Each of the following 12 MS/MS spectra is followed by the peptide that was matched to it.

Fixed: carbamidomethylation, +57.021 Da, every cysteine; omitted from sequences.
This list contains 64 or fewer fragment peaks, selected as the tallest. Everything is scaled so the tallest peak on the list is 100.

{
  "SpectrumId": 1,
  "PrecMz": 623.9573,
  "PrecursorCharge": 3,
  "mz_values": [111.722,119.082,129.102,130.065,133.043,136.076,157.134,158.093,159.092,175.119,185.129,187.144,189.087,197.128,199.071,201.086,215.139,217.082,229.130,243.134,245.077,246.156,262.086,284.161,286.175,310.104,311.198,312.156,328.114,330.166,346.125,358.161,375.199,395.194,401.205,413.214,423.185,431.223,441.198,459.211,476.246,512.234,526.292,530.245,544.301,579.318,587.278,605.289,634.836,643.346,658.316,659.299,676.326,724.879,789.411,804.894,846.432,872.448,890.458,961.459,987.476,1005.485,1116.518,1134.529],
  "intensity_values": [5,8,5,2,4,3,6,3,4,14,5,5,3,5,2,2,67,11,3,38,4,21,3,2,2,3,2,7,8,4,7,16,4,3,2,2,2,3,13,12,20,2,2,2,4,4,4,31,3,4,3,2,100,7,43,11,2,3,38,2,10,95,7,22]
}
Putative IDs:
- TCCYQALLVDEERGR, probability 90%
Stretches of unproven order: T1-C2, A6-G14
Annotated peaks: imm(C(cam)) at 133.043, imm(Y) at 136.076, y(1)-NH3 at 158.093, y(1) at 175.119, b(2) at 262.086, y(10)^2 at 579.318, y(11)-NH3^2 at 634.836, y(11)^2 at 643.346, y(12)^2 at 724.879, y(13)^2 at 804.894

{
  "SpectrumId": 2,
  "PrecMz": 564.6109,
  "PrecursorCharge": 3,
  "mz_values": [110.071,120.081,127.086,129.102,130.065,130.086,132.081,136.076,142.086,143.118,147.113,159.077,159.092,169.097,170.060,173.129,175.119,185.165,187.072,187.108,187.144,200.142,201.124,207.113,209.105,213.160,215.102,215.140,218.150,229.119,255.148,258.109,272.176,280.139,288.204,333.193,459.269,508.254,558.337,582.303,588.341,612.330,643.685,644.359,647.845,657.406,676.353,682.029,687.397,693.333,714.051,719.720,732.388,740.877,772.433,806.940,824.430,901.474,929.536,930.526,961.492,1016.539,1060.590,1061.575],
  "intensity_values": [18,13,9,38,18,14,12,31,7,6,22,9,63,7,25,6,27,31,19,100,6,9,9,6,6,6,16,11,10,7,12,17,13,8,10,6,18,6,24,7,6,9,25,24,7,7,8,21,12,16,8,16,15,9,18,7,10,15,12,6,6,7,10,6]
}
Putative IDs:
- WLESSQHTLNYWK, probability 90%
Stretches of unproven order: W1-Q6, T8-Y11
Annotated peaks: imm(H) at 110.071, y(1)-H2O at 129.102, y(1)-NH3 at 130.086, imm(Y) at 136.076, y(1) at 147.113, imm(W) at 159.092, a(2) at 272.176, y(2) at 333.193, y(6) at 824.430, y(7) at 961.492

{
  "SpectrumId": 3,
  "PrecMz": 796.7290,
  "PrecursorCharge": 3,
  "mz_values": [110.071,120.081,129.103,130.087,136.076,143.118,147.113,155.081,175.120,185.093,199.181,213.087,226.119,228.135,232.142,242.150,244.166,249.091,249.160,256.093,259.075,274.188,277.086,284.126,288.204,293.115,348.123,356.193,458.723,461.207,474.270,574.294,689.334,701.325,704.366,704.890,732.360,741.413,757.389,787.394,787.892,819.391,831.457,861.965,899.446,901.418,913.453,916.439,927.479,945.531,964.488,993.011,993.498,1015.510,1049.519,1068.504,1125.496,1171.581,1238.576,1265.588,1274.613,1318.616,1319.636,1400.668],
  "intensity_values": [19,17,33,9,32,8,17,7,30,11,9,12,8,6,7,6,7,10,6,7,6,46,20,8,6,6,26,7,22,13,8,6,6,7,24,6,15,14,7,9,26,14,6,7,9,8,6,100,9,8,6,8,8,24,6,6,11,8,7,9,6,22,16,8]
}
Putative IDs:
- M[+15.9949]EALISKAQGGDGVVPDTELEGR, probability 99%
Stretches of unproven order: M1-E2, S6-Q9, G10-G13, T18-E19, L20-E21
Annotated peaks: y(1) at 175.120, b(2)-CH4SO at 213.087, y(2) at 232.142, a(2) at 249.091, b(2)-H2O at 259.075, b(2) at 277.086, b(3)-CH4SO at 284.126, b(3) at 348.123, y(8)^2 at 458.723, b(4) at 461.207, y(4) at 474.270, b(5) at 574.294, y(6) at 704.366, y(7) at 819.391, y(18)-NH3^2 at 899.446, y(8) at 916.439, y(19)^2 at 964.488, y(9) at 1015.510, b(13) at 1274.613, y(14) at 1400.668

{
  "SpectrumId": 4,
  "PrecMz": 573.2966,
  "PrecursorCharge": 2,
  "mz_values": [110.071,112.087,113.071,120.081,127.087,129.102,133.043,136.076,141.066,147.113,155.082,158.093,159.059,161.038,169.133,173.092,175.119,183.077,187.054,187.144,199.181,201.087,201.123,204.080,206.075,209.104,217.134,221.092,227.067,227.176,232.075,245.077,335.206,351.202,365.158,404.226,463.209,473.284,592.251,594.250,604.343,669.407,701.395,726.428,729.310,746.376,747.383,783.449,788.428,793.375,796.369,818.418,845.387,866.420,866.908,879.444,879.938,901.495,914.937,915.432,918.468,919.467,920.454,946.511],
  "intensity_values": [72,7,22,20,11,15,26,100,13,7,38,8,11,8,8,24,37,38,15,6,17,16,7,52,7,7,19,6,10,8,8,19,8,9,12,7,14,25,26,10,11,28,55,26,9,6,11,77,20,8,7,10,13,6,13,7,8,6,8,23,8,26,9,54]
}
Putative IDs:
- EDLSPSITQR, probability 90%
Stretches of unproven order: E1-D2, S6-I7, T8-Q9
Annotated peaks: imm(R-NH3) at 112.087, y(1)-NH3 at 158.093, y(1) at 175.119, b(2)-H2O at 227.067, b(2) at 245.077, y(6)^2 at 351.202, y(3) at 404.226, y(5) at 604.343, y(6) at 701.395, y(7) at 788.428

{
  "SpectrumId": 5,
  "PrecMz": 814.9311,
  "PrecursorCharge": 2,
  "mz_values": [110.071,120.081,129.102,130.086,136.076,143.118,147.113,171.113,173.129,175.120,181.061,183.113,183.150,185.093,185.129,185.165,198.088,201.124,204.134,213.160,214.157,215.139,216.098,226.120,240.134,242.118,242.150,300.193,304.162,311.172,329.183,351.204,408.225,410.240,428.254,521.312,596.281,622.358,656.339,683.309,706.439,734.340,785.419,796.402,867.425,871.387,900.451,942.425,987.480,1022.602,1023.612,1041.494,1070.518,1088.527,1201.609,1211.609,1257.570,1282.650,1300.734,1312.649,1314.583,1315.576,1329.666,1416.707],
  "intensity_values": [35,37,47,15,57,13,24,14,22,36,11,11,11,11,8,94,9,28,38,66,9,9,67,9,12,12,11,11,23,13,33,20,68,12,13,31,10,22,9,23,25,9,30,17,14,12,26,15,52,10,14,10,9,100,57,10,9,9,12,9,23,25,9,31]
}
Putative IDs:
- VLSQLTSDYTIGFGK, probability 99%
Stretches of unproven order: V1-L2
Annotated peaks: imm(F) at 120.081, y(1)-H2O at 129.102, y(1)-NH3 at 130.086, imm(Y) at 136.076, int IG-CO at 143.118, y(1) at 147.113, int IG at 171.113, int LS-CO at 173.129, int LS-H2O at 183.113, a(2) at 185.165, int SQ-H2O at 198.088, int LS at 201.124, y(2) at 204.134, b(2) at 213.160, int QL-CO at 214.157, int LT at 215.139, int SQ at 216.098, int QL at 242.150, b(3) at 300.193, int LSQ-H2O at 311.172, int LSQ at 329.183, y(3) at 351.204, y(4) at 408.225, b(4)-H2O at 410.240, b(4) at 428.254, y(5) at 521.312, y(6) at 622.358, y(12)-H2O^2 at 656.339, y(7) at 785.419, y(8) at 900.451, y(9) at 987.480, y(10)-H2O at 1070.518, y(10) at 1088.527, y(11) at 1201.609, y(12)-NH3 at 1312.649, y(12) at 1329.666, y(13) at 1416.707

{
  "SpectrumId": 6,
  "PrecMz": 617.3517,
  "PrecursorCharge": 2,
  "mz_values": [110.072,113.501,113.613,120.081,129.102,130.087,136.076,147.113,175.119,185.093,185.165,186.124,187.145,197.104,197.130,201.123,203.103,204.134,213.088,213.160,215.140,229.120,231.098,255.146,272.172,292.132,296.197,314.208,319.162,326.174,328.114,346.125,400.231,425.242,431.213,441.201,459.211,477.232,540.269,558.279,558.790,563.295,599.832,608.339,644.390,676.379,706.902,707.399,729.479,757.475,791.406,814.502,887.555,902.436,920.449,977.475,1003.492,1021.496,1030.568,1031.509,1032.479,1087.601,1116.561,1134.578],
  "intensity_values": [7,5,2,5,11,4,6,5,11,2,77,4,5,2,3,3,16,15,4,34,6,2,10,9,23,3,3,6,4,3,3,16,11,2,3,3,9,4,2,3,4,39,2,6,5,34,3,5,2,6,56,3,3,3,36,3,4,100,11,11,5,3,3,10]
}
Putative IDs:
- GRLVFALGTDGK, probability 99%
Stretches of unproven order: G1-A6
Annotated peaks: imm(F) at 120.081, y(1)-H2O at 129.102, y(1)-NH3 at 130.087, y(1) at 147.113, y(2)-H2O at 186.124, b(2)-NH3 at 197.104, y(2) at 204.134, y(3) at 319.162, y(5) at 477.232, b(6) at 644.390, a(7) at 729.479, b(7) at 757.475, b(8) at 814.502, b(10) at 1030.568, b(11) at 1087.601

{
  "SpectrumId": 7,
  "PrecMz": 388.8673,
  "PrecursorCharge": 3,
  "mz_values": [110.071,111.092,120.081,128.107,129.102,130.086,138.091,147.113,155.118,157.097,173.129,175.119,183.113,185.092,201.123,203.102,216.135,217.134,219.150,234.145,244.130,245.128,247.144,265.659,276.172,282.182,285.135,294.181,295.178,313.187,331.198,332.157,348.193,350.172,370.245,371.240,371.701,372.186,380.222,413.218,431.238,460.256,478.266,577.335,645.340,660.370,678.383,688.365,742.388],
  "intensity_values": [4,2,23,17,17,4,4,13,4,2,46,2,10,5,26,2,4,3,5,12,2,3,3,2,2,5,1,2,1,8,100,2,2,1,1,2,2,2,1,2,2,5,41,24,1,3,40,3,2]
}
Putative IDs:
- FKM[+15.9949]PDVHFK, probability 90%
Stretches of unproven order: F1-K2
Annotated peaks: imm(H) at 110.071, imm(F) at 120.081, y(1)-H2O at 129.102, y(1)-NH3 at 130.086, y(1) at 147.113, b(3)-H2O^2 at 203.102, y(4)^2 at 265.659, b(2) at 276.172, y(2) at 294.181, y(6)^2 at 371.701, y(3) at 431.238, y(5) at 645.340, y(6) at 742.388

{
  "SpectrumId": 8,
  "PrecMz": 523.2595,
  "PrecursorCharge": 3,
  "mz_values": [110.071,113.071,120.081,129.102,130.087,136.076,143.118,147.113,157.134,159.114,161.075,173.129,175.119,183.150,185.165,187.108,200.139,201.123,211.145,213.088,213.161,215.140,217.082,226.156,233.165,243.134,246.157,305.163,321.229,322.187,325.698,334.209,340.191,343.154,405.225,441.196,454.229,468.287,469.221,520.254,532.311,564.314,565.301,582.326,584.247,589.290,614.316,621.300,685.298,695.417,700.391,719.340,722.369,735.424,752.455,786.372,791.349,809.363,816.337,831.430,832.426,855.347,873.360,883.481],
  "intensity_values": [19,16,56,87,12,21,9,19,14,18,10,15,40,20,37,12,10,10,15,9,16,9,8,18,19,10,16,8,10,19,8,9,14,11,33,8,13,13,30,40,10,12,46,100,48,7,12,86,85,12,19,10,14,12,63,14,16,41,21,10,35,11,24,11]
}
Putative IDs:
- KPLENLGMTDM[+15.9949]FR, probability 99%
Stretches of unproven order: K1-P2, L3-E4
Annotated peaks: imm(F) at 120.081, y(1) at 175.119, b(2) at 226.156, y(2)-NH3 at 305.163, b(3)-H2O at 321.229, y(2) at 322.187, y(5)^2 at 343.154, y(3)-CH4SO at 405.225, int PLEN at 454.229, b(4) at 468.287, y(3) at 469.221, y(4)-CH4SO at 520.254, b(5)-H2O at 564.314, b(5)-NH3 at 565.301, b(5) at 582.326, y(4) at 584.247, y(5)-CH4SO at 621.300, y(5) at 685.298, b(6) at 695.417, y(7)-CH4SO at 809.363, y(6) at 816.337, y(7)-H2O at 855.347, y(7) at 873.360, b(8) at 883.481

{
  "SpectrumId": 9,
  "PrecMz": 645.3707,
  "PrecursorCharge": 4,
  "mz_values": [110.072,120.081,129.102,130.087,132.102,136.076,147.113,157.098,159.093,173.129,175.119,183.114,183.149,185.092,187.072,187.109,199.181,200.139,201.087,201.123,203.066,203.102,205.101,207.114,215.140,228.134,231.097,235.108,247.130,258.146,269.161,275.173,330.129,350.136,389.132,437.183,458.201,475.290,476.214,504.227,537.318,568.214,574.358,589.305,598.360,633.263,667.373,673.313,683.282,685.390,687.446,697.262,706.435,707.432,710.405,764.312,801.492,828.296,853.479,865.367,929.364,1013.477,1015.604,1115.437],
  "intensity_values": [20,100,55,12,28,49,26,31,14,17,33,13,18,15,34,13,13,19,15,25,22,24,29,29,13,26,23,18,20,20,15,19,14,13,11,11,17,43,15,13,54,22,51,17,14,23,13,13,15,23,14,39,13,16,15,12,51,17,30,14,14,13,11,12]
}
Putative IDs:
- LKQEVSPALNNLQQTLNIVTVQK, probability 90%
Stretches of unproven order: L1-V5, P7-A8, L9-Q14, T15-L16, T20-V21
Annotated peaks: y(1)-H2O at 129.102, y(1)-NH3 at 130.087, y(1) at 147.113, y(2)-NH3 at 258.146, y(2) at 275.173, y(4) at 475.290, y(5) at 574.358, b(5) at 598.360, b(6)-H2O at 667.373, b(6) at 685.390, y(6) at 687.446, y(7) at 801.492, b(8) at 853.479, y(9) at 1015.604

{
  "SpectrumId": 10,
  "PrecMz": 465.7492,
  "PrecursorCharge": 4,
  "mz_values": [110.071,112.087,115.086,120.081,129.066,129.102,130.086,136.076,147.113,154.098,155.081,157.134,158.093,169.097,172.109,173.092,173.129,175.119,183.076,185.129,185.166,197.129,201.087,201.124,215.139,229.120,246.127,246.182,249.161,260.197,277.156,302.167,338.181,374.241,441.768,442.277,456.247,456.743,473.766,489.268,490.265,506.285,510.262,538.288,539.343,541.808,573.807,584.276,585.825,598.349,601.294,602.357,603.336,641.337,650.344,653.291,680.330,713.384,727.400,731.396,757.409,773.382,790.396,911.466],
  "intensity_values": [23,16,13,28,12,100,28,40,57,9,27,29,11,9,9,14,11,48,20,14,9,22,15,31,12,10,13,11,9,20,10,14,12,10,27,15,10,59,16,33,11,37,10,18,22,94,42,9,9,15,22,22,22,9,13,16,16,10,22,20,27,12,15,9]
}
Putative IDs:
- NTKQEIAEINRM[+15.9949]IQR, probability 90%
Stretches of unproven order: N1-E5, I9-Q14
Annotated peaks: imm(R-NH3) at 112.087, y(1)-NH3 at 158.093, y(1) at 175.119, y(7)-CH4SO^2 at 441.768, y(7)^2 at 473.766, y(8)-CH4SO^2 at 506.285, y(8)^2 at 538.288, y(9)-CH4SO^2 at 541.808, y(9)^2 at 573.807, b(5) at 601.294

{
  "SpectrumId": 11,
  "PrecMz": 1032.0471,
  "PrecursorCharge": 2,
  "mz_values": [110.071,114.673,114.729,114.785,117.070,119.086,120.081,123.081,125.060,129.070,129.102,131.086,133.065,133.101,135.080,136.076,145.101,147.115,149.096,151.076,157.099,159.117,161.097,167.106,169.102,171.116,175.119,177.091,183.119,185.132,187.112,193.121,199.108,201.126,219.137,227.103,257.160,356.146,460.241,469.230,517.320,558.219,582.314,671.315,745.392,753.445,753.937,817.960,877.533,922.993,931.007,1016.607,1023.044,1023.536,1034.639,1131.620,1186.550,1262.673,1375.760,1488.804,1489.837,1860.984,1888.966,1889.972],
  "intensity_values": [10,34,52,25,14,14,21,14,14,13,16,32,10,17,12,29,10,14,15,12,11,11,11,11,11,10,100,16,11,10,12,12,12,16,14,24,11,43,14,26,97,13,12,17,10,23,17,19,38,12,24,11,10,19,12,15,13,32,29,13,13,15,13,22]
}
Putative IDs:
- MAPEEIIMDRPFLFVVR, probability 90%
Stretches of unproven order: M1-A2, P3-E4, I7-D9, P11-V16
Annotated peaks: imm(F) at 120.081, y(1) at 175.119, int PE-CO at 199.108, int PE at 227.103, y(2)-NH3 at 257.160, int PEE at 356.146, int PEEI at 469.230, y(8)^2 at 517.320, b(5) at 558.219, int PEEII at 582.314, b(6) at 671.315, y(12)^2 at 753.445, y(13)^2 at 817.960, y(7) at 877.533, y(15)^2 at 931.007, y(8)-NH3 at 1016.607, p-H2O^2 at 1023.044, p-NH3^2 at 1023.536, y(9)-NH3 at 1131.620, b(10) at 1186.550, y(10)-NH3 at 1262.673, y(11)-NH3 at 1375.760, y(15) at 1860.984, b(16) at 1888.966, b(16) 13C at 1889.972

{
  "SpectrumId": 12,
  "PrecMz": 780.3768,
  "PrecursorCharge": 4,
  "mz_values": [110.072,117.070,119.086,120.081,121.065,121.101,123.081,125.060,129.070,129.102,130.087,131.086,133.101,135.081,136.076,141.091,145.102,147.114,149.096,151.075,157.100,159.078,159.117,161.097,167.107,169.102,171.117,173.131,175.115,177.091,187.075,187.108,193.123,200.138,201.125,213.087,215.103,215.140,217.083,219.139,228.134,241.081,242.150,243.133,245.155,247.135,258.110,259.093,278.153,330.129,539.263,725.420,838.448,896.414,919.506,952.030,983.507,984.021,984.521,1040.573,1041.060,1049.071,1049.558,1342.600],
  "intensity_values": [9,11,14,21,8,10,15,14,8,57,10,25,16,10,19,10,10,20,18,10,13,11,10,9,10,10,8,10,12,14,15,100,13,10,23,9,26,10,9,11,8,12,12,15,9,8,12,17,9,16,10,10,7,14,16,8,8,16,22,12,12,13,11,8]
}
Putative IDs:
- DVDAAYMNKVELEAKVDALM[+15.9949]DEINFMK, probability 85%
Stretches of unproven order: D1-V2, A4-V16, D17-M20, D21-I23, N24-F25
Annotated peaks: imm(F) at 120.081, y(1)-H2O at 129.102, y(1)-NH3 at 130.087, imm(Y) at 136.076, y(1) at 147.114, a(2) at 187.108, b(2) at 215.103, int DAA at 258.110, y(2) at 278.153, b(3) at 330.129, y(4) at 539.263, y(7) at 896.414, y(11) at 1342.600

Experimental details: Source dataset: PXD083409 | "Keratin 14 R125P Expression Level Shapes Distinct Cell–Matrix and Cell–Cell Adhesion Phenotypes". Source species: Homo sapiens. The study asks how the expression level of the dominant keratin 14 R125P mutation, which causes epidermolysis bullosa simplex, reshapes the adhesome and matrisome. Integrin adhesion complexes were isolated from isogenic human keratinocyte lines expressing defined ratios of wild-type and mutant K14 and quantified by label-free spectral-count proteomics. Digested with trypsin. The instrument used was Q Exactive HF.